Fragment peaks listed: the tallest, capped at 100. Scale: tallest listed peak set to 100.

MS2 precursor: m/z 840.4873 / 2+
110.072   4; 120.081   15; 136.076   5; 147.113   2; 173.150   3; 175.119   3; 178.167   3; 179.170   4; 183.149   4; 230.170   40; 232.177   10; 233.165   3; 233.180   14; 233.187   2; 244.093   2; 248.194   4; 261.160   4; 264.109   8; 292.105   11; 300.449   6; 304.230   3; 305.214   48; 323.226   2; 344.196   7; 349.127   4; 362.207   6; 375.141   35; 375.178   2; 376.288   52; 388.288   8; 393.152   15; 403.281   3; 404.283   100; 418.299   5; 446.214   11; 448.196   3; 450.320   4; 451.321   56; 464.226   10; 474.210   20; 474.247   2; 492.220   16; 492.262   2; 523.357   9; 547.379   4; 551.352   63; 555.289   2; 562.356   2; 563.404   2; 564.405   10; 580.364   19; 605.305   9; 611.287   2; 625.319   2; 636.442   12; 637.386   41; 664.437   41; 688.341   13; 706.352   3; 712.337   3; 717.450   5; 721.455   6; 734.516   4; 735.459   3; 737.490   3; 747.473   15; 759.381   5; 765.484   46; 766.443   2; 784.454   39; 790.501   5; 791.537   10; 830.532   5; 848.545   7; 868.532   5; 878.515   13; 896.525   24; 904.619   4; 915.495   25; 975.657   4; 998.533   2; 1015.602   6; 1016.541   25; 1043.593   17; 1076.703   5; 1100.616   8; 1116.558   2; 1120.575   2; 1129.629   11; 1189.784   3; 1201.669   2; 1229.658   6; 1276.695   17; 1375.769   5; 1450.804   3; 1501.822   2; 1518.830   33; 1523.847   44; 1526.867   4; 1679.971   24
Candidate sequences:
1. [+304.2071]-VFLTMFGEK[+304.2071] 99%
PTMs: a TMTpro tag on the N-terminus and a TMTpro tag on K9
Monoisotopic mass: 1678.9613 Da
Precursor error: -0.8 ppm
Share of listed intensity explained: 62%
Backbone bonds with an ion: 8 of 8
Observed mass: 1678.960 Da
Order taken from the database: none
Ion assignments:
m/z 120.081: imm(F)
m/z 233.165: internal FL-CO
m/z 261.160: internal FL
m/z 305.214: intact tag
m/z 344.196: internal FLT-H2O
m/z 362.207: internal FLT
m/z 376.288: a1
m/z 404.283: b1
m/z 451.321: y1
m/z 523.357: a2
m/z 551.352: b2
m/z 562.356: y2-H2O
m/z 580.364: y2
m/z 636.442: a3
m/z 637.386: y3
m/z 664.437: b3
m/z 737.490: a4
m/z 747.473: b4-H2O
m/z 765.484: b4
m/z 766.443: y4-H2O
m/z 784.454: y4
m/z 868.532: a5
m/z 878.515: b5-H2O
m/z 896.525: b5
m/z 915.495: y5
m/z 998.533: y6-H2O
m/z 1015.602: a6
m/z 1016.541: y6
m/z 1043.593: b6
m/z 1100.616: b7
m/z 1129.629: y7
m/z 1201.669: a8
m/z 1229.658: b8
m/z 1276.695: y8
m/z 1679.971: p

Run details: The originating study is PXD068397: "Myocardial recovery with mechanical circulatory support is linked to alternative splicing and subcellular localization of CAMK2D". The biological material was derived from Homo sapiens. Digested with trypsin. The measurements were made on Q Exactive HF-X. The peak lists were processed by MaxQuant, which moves fragments of known charge to their 1+ m/z.